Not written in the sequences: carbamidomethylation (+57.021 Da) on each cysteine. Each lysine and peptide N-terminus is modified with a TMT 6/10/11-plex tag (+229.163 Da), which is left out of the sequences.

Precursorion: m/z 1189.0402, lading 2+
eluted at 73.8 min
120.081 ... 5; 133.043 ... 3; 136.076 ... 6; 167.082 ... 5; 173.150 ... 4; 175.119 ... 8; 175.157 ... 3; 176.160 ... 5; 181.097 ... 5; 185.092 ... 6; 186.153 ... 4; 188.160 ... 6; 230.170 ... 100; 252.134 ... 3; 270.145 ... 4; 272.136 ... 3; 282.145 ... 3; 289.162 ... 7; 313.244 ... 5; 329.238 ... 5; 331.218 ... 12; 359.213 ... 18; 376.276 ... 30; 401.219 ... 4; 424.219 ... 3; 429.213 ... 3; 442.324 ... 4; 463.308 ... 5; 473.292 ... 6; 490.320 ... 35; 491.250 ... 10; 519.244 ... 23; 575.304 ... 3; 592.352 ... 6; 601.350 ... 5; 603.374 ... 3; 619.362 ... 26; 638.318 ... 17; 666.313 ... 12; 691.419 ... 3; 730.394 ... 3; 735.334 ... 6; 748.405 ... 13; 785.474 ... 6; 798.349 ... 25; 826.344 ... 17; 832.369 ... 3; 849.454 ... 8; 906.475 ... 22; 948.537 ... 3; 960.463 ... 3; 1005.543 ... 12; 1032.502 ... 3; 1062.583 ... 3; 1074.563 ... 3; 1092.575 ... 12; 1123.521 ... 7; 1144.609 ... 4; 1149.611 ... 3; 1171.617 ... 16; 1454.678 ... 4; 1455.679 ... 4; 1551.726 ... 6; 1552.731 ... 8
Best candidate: ECFCPPSFPTALYCENR [almost certain]
Chemical formula: C101[13C]4H154N25[15N]O31S3
Calculated monoisotopic mass: 2376.0540 Da
Precursor error: +5.0 ppm
Bonds covered: 8 of 16
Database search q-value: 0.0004
From protein: Keratocan (Kera, O35367)
Position in protein: 46-62
Stretches of unproven order: P6-F8, P9-E15
Peak annotations: 175.12 = y1, 289.16 = y2, 1123.52 = y9, 1454.68 = y12, 1551.73 = y13, 359.21 = b1, 519.24 = b2, 666.31 = b3, 826.34 = b4, 272.14 = y2-NH3, 331.22 = a1, 491.25 = a2, 638.32 = a3, 798.35 = a4, 252.13 = internal-PTA-H2O, 270.15 = internal-PTA, 282.15 = internal-PPS, 429.21 = internal-PPSF, 120.08 = F immonium, 133.04 = C(cam) immonium, 136.08 = Y immonium, 230.17 = tag ion, 1455.68 = y12 iso1, 1552.73 = y13 iso1

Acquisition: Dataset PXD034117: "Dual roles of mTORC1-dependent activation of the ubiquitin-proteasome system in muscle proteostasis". This sample is of Mus musculus origin. Sample conditions: material: skeletal muscle. The protein sample was treated with trypsin for digestion. Measurements were performed with Q Exactive HF as the instrument.